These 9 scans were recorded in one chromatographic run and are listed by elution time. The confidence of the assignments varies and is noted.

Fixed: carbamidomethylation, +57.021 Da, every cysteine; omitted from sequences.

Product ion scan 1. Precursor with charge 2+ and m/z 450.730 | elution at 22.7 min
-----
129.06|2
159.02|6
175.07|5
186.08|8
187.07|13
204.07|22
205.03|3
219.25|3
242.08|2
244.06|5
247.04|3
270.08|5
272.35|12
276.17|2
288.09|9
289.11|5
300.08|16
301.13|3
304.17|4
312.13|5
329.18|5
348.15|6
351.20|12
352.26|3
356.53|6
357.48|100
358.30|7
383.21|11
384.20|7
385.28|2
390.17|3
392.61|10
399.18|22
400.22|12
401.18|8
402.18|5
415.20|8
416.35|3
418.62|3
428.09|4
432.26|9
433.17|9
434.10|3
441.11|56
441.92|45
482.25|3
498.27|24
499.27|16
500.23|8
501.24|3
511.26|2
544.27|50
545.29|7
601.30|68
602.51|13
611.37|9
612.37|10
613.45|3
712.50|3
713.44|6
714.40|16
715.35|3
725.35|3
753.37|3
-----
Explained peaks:
- y1, 175.07
- y3, 390.17
- y5, 544.27
- y6, 601.30
- y7, 714.40
- y7^2, 357.48
- b2, 187.07
- b3, 300.08
- b6, 511.26
- b7, 612.37
- a2, 159.02
- a4, 329.18
- y5 iso1, 545.29
- b7 iso1, 613.45
- y7 iso1, 715.35
Candidate peptides:
#1 GEIGPGTNR (firm)

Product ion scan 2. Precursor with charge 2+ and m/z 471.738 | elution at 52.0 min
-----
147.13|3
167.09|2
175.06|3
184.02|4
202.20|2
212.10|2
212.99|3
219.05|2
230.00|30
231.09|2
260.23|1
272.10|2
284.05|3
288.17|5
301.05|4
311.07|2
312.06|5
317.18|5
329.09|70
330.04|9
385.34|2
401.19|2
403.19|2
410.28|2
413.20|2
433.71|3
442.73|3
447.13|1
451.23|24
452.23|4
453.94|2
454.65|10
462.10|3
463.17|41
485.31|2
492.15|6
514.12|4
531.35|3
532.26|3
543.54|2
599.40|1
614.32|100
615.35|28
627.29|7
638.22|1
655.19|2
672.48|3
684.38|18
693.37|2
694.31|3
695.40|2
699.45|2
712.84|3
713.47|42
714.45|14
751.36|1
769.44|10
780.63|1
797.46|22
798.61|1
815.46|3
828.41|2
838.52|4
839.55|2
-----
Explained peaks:
- y1, 175.06
- y2, 288.17
- y3, 451.23
- y4, 614.32
- y5, 713.47
- b2, 230.00
- b3, 329.09
- b4, 492.15
- b2-H2O, 212.10
- b2-NH3, 212.99
- b3-NH3, 312.06
- a3, 301.05
- p-H2O^2, 463.17
- y3 iso1, 452.23
- y4 iso1, 615.35
- y5 iso1, 714.45
Candidate peptides:
#1 NDVYYLR (firm)

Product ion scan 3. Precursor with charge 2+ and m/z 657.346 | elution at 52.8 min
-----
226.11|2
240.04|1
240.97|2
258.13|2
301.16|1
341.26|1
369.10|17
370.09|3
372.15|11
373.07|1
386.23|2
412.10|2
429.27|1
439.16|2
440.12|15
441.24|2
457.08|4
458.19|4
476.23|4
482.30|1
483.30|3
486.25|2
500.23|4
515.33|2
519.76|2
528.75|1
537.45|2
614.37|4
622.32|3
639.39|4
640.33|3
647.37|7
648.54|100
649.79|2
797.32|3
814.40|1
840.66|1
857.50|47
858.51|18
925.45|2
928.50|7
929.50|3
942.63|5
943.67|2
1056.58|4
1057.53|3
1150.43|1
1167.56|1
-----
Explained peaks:
- y3, 372.15
- y4, 500.23
- y5, 647.37
- y7, 857.50
- y8, 928.50
- y9, 1056.58
- b3, 386.23
- b4, 457.08
- b7, 814.40
- b8, 942.63
- y4-NH3, 483.30
- b2-H2O, 240.04
- b2-NH3, 240.97
- b3-NH3, 369.10
- b4-H2O, 439.16
- b4-NH3, 440.12
- b7-NH3, 797.32
- a6, 639.39
- p-H2O^2, 648.54
- b3-NH3 iso1, 370.09
- y3 iso1, 373.07
- b4-NH3 iso1, 441.24
- y7 iso1, 858.51
- y8 iso1, 929.50
- b8 iso1, 943.67
- y9 iso1, 1057.53
Candidate peptides:
#1 QEQAPIFQPQK (firm)

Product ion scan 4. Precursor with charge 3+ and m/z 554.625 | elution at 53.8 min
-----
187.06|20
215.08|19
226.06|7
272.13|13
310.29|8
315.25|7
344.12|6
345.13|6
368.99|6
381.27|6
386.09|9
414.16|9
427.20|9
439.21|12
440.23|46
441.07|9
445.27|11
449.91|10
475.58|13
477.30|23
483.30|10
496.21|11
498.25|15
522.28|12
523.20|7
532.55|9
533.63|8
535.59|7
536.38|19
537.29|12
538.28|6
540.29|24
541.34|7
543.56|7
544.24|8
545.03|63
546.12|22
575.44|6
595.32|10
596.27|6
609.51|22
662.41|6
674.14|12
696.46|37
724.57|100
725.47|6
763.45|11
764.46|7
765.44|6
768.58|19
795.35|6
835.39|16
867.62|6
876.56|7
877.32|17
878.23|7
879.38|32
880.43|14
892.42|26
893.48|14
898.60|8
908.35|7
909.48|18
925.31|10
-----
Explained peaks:
- y3, 345.13
- y8, 879.38
- y8^2, 440.23
- y9^2, 475.58
- y12^2, 609.51
- y13^2, 674.14
- y14^2, 724.57
- b2, 215.08
- b4, 445.27
- b4-H2O, 427.20
- b5-H2O, 540.29
- a2, 187.06
- b5-H2O iso1, 541.34
Candidate peptides:
#1 TLTELPGAPGNEHAVR (firm)

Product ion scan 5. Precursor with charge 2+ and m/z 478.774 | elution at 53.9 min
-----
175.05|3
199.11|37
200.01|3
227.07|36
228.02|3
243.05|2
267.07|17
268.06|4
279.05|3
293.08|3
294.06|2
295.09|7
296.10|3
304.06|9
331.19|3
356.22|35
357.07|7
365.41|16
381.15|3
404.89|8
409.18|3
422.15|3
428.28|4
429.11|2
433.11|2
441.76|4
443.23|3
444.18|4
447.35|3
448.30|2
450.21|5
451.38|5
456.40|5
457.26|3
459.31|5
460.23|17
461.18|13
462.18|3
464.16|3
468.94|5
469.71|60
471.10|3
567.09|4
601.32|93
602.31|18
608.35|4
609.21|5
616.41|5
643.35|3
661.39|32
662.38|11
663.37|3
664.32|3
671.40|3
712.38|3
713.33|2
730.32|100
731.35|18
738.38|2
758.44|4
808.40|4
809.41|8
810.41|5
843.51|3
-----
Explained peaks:
- y1, 175.05
- y2, 304.06
- y5, 601.32
- y6, 730.32
- y7, 843.51
- b2, 227.07
- b3, 356.22
- y6-H2O, 712.38
- a2, 199.11
- p-H2O^2, 469.71
- b3 iso1, 357.07
- y5 iso1, 602.31
- y6 iso1, 731.35
Candidate peptides:
#1 LIEPSIER (good)

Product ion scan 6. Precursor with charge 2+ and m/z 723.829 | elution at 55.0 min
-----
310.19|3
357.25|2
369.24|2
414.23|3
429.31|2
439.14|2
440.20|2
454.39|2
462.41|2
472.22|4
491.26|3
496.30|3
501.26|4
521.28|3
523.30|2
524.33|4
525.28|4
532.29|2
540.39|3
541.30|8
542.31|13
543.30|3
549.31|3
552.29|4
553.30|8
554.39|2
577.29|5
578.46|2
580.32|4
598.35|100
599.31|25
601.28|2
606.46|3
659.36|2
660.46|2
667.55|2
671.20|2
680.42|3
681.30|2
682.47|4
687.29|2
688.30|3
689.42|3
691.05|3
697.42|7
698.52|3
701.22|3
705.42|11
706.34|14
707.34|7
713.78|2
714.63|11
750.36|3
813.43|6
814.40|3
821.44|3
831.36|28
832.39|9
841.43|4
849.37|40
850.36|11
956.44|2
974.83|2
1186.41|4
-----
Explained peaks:
- y5, 501.26
- y6, 598.35
- y7, 697.42
- y9, 841.43
- y10, 956.44
- b4, 491.26
- b7, 750.36
- b8, 849.37
- y6-H2O, 580.32
- y7-NH3, 680.42
- b8-H2O, 831.36
- p-H2O^2, 714.63
- y6 iso1, 599.31
- y7 iso1, 698.52
- b8-H2O iso1, 832.39
- b8 iso1, 850.36
Candidate peptides:
#1 FLDDDGSVPPGDGR (good)

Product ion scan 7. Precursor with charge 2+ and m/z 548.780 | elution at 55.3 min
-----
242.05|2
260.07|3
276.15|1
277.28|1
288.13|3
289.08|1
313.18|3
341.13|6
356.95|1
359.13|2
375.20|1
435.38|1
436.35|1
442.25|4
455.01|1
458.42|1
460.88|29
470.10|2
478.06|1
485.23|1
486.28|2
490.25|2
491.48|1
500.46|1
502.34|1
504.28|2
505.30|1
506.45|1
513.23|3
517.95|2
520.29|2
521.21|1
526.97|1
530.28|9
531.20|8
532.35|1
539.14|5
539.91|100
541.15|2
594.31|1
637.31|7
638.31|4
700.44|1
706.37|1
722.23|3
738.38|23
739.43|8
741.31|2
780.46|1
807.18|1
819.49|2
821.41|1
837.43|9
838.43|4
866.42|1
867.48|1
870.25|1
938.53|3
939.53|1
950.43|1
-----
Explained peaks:
- y4, 490.25
- y5, 637.31
- y6, 738.38
- y7, 837.43
- y8, 938.53
- b3, 260.07
- b7, 722.23
- y8-H2O^2, 460.88
- b3-H2O, 242.05
- b4-H2O, 341.13
- b5-H2O, 442.25
- p-H2O^2, 539.91
- y5 iso1, 638.31
- y6 iso1, 739.43
- y7 iso1, 838.43
- y8 iso1, 939.53
Candidate peptides:
#1 TGTVTFDVEK (firm)

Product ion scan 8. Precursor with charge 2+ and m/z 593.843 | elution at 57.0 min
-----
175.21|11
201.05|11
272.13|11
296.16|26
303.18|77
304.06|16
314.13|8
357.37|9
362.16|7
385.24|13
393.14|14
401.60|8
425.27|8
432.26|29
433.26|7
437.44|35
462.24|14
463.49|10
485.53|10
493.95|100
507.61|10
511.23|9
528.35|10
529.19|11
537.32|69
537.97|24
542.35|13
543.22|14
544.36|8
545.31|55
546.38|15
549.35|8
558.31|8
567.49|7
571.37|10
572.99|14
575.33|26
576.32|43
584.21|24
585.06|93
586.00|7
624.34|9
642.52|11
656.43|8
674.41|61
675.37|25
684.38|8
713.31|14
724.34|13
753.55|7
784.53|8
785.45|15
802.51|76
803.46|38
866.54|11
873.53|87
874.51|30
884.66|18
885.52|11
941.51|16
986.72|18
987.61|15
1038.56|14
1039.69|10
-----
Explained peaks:
- y1, 175.21
- y2, 303.18
- y3, 432.26
- y4, 545.31
- y5, 674.41
- y6, 802.51
- y7, 873.53
- y7^2, 437.44
- y8, 986.72
- y8^2, 493.95
- y9^2, 537.32
- b2, 201.05
- b3, 314.13
- b4, 385.24
- b6, 642.52
- b8, 884.66
- y5-H2O, 656.43
- y6-H2O, 784.53
- y6-NH3, 785.45
- b3-H2O, 296.16
- b6-H2O, 624.34
- b8-H2O, 866.54
- a4, 357.37
- y4-NH3 or y9-H2O^2, 528.35
- p-H2O^2, 585.06
- y3 iso1, 433.26
- y4 iso1, 546.38
- y5 iso1, 675.37
- y6 iso1, 803.46
- y7 iso1, 874.51
- b8 iso1, 885.52
Candidate peptides:
#1 LSLAQEIEKR (firm)

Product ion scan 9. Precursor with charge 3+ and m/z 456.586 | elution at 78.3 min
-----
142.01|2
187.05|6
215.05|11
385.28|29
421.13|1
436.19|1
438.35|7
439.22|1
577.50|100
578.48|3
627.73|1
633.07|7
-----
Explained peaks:
- y9^2, 577.50
- y9^3, 385.28
- b2, 215.05
- a2, 187.05
Candidate peptides:
#1 ITPFDHIQLQR (tentative)

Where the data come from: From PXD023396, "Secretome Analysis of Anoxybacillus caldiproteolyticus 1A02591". Organism(s): Thermaerobacillus caldiproteolyticus. The sample: strain: 1A02591; material: culture supernatant (secretome); medium: casein medium (0.3% casein, 0.2% yeast extract, artificial seawater, pH 7.5); time: 12 h growth at 55°C; extract: TCA/acetone precipitated proteins, trypsin digest; genome: JAEILW000000000. The protease used was trypsin. The mass spectrometer used was LTQ Orbitrap Elite, with CID as the fragmentation method. Expect fragment mass errors of up to 0.5 m/z.